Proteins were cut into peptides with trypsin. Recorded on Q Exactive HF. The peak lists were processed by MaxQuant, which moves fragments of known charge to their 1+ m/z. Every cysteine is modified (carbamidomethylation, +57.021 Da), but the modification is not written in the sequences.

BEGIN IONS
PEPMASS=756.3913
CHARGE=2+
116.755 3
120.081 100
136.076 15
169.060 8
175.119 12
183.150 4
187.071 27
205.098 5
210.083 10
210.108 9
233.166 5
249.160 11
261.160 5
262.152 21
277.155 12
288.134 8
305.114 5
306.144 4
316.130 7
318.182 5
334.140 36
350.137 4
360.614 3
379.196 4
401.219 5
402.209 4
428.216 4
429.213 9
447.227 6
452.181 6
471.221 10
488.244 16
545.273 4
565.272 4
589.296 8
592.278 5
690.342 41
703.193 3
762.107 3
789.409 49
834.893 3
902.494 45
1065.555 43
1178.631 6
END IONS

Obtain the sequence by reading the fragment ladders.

The 2+ precursor ion, m/z 756.3913, has neutral mass 1510.768 Da.

y series read C-terminus first; origin at water plus a proton (19.018):
y1 175.119: +156.101 = R
y2 262.152: +87.033 = S
y4 488.244: +226.092 = a mass that would fit E + P
y5 589.296: +101.052 = T
y6 690.342: +101.046 = T
y7 789.409: +99.067 = V
y8 902.494: +113.085 = L/I
y9 1065.555: +163.061 = Y
y10 1178.631: +113.076 = L/I
From the last y ion up to MH+: 333.14 = a mass that would fit F + W

Reading from the N-terminal end, the b series starts at a proton (1.007):
b? 187.071: +186.064 = a mass that would fit W, or A + D, or E + G
b? 334.140: +147.069 = F
b? 447.227: +113.087 = L/I

These steps get as far as <186.064>FLYLVTT<226.092>SR, leaving the gaps open. L = Leu or Ile.

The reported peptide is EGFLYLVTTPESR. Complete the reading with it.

- EG: calculated 186.064, observed 186.064
- PE: calculated 226.095, observed 226.092
Its calculated mass is 1510.767 Da, and the precursor gives 1510.768.

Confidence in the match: 99%
What each peak is:
120.08  imm(F)
136.08  imm(Y)
169.06  b2-H2O
175.12  y1
187.07  b2
205.10  internal GF
233.17  internal FL-CO
249.16  internal LY-CO
261.16  internal FL
262.15  y2
277.16  internal LY
306.14  a3
316.13  b3-H2O
318.18  internal GFL
334.14  b3
429.21  b4-H2O
447.23  b4
471.22  y4-NH3
488.24  y4
589.30  y5
592.28  b5-H2O
690.34  y6
789.41  y7
902.49  y8
1065.56  y9
1178.63  y10